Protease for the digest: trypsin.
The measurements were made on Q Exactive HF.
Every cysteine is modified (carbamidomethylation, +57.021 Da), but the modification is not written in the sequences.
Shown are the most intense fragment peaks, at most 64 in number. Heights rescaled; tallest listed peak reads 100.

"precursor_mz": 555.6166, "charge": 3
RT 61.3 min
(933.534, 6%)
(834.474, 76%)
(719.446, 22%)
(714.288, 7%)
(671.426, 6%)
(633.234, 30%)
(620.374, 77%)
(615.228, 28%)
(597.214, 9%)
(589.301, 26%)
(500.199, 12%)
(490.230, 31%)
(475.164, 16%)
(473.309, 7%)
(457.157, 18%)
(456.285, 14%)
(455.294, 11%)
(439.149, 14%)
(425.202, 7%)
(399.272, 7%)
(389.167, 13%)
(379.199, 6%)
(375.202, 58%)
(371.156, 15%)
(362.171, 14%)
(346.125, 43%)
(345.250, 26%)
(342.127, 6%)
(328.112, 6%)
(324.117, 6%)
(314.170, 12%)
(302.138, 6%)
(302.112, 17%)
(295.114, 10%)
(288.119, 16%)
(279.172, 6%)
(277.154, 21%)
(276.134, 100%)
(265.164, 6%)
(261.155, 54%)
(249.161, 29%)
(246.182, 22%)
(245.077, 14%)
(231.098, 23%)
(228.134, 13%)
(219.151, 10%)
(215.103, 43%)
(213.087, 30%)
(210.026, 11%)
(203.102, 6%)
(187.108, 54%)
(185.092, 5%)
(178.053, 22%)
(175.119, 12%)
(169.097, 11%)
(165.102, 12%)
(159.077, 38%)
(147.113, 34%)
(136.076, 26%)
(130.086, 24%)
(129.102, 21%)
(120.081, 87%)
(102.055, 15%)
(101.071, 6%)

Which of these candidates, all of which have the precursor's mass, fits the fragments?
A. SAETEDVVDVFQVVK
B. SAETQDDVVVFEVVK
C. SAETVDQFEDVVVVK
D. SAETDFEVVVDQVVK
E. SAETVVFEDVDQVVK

Answer: A

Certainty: secure, 99%
Fragment matches:
147.113	y1
246.182	y2
345.250	y3
473.309	y4
620.374	y5
719.446	y6
834.474	y7
933.534	y8
159.077	b2
288.119	b3
389.167	b4
633.234	b6
129.102	y1-18
130.086	y1-17
456.285	y4-17
371.156	b4-18
500.199	b5-18
615.228	b6-18
714.288	b7-18
302.138	int. AET
314.170	int. DVV
328.112	int. TED-18
346.125	int. TED
362.171	int. DVF
375.202	int. VFQ
475.164	int. ETED
490.230	int. DVFQ
101.071	imm(Q)
102.055	imm(E)
120.081	imm(F)